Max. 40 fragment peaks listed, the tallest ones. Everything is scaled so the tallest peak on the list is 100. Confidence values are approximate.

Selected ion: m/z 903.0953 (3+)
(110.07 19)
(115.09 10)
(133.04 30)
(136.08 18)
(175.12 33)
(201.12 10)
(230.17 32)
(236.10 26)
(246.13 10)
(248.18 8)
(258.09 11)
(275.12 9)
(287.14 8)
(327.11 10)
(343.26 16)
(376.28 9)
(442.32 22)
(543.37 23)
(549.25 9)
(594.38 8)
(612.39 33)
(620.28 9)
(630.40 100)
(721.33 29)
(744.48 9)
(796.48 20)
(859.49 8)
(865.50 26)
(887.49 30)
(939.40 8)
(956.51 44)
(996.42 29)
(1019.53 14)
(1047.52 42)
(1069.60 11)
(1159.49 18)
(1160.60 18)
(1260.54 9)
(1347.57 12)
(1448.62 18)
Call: (tmt)-LVTSPC(cam)C(cam)IVTSTYGW(diox)TANMER
Probability correct: 0.90
Modified residues: a TMT 6/10/11-plex tag on the N-terminus, carbamidomethylation on C6, carbamidomethylation on C7 and dioxidation on W15 | Share of listed intensity explained: 73% | From protein: Heat shock protein HSP 90-alpha (HSP90AA1, P07900) | Organism: Homo sapiens
Marked peaks:
133.04,imm. C(cam)
136.08,imm. Y
175.12,y1
201.12,internal VT
230.17,tag ion
258.09,internal PC(cam)
287.14,y2-NH3
343.26,b1
442.32,b2
543.37,b3
549.25,y4
612.39,b4-H2O
620.28,y5
630.40,b4
721.33,y6
859.49,a6
887.49,b6
939.40,y7
996.42,y8
1019.53,a7
1047.52,b7
1159.49,y9
1160.60,b8
1260.54,y10
1347.57,y11
1448.62,y12

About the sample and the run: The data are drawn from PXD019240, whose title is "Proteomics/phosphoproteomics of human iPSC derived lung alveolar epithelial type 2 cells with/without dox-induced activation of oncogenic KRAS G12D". Taxon: Homo sapiens. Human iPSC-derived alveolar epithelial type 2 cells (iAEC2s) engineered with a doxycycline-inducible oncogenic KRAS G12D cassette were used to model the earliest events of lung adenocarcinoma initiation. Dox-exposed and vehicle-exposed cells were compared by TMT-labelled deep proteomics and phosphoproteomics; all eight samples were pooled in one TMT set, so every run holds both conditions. The sample: strain: iPSC line with NKX2-1 GFP and SFTPC tdTomato reporters; material: iPSC-derived alveolar epithelial type 2 cells; genotype: doxycycline-inducible KRAS G12D in AAVS1; extract: whole proteome; tmt mix: doxycycline vs vehicle. Digest: trypsin. Instrument of acquisition: Q Exactive HF-X. Processing: isotope clusters collapsed and converted to charge 1; other peaks left as measured.